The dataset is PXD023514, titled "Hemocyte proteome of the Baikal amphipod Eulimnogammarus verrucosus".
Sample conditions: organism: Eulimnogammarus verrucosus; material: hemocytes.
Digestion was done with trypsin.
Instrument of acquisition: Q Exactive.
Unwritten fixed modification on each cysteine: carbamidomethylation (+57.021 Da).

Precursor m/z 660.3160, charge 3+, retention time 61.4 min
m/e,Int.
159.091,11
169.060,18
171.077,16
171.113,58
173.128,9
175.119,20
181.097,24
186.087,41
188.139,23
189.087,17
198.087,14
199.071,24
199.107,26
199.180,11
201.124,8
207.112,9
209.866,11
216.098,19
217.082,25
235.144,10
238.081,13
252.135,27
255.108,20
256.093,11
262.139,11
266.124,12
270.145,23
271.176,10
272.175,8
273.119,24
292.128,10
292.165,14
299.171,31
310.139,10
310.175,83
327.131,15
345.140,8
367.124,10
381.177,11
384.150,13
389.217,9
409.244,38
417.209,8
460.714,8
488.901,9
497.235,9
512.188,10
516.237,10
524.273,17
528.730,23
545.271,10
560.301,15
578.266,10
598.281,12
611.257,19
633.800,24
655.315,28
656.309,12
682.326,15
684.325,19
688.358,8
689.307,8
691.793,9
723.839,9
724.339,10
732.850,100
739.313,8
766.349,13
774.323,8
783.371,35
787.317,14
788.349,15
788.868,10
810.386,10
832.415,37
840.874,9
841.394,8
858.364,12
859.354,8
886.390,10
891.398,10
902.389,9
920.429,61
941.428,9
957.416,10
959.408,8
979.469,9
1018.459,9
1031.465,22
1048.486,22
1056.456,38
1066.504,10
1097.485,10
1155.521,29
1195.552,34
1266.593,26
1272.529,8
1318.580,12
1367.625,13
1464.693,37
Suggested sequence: LGQSEPTAFQHQMDVYK (confidence 0.99)
Modifications: none
Molecular formula: C87H131N23O28S
Calculated monoisotopic mass: 1977.9255 Da
Share of listed intensity explained: 61%
Cleavages seen: 13 of 16
Matched peaks: 171.113: b2, 181.097: internal PT-H2O, 186.087: internal GQ, 189.087: internal SE-CO, 198.087: internal QS-H2O, 199.071: internal SE-H2O, 199.107: internal PT, 216.098: internal QS, 217.082: internal SE, 252.135: internal PTA-H2O, 255.108: internal GQS-H2O, 266.124: internal QH, 270.145: internal PTA, 271.176: a3, 273.119: internal GQS, 292.165: y2-H2O, 299.171: b3, 310.175: y2, 327.131: internal QSE-H2O, 345.140: internal QSE, 409.244: y3, 460.714: y7^2+, 497.235: b5-H2O, 512.188: internal HQMD, 516.237: y8-NH3^2+, 524.273: y4, 545.271: internal PTAFQ, 598.281: y9^2+, 633.800: y10^2+, 655.315: y5, 682.326: internal PTAFQH, 684.325: y11^2+, 723.839: y12-H2O^2+, 724.339: y12-NH3^2+, 732.850: y12^2+, 766.349: y6-NH3, 783.371: y6, 920.429: y7, 1031.465: y8-NH3, 1048.486: y8, 1195.552: y9, 1266.593: y10, 1464.693: y12